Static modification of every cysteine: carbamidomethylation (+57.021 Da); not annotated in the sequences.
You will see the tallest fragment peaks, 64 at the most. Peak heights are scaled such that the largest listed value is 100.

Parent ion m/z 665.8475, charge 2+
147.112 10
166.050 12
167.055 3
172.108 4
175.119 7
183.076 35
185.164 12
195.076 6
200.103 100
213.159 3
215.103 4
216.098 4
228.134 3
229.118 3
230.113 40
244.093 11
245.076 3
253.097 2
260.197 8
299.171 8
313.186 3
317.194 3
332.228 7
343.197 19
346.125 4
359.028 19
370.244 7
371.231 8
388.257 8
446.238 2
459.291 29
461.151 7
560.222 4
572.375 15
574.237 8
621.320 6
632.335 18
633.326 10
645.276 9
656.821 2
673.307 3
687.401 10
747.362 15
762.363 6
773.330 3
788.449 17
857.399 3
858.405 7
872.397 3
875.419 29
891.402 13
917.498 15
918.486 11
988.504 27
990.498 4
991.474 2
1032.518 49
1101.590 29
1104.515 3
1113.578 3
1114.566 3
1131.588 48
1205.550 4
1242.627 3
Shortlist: {"AQVDETDIAQIK": "99%"}
Error: +2.1 ppm
Explained intensity: 53%
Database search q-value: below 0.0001
Neutral mass: 1329.680 Da
Residues the ladder does not order: A1-Q2
Assigned peaks: 200.103 (b2); 1032.518 (y9); 1131.588 (y10); 183.076 (b2-NH3); 459.291 (y4); 788.449 (y7); 917.498 (y8); 572.375 (y5); 687.401 (y6); 147.112 (y1); 388.257 (y3); 371.231 (y3-NH3); 260.197 (y2); 299.171 (b3); 370.244 (y3-H2O); 461.151 (int. DETD); 621.320 (y11-H2O^2); 215.103 (int. VD); 172.108 (a2); 346.125 (int. DET); 872.397 (b8); 228.134 (int. QV); 313.186 (int. IAQ); 245.076 (int. DE); 1242.627 (y11-NH3); 1114.566 (y10-NH3); 1113.578 (y10-H2O); 229.118 (int. DI)

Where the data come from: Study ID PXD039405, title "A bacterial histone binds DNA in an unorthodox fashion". Experimental condition: organism: Bdellovibrio bacteriovorus; material: cells; extract: whole cell extract; method: Q Exactive, HCD, 120 min gradient. Proteolysis: trypsin. Fragmented by HCD.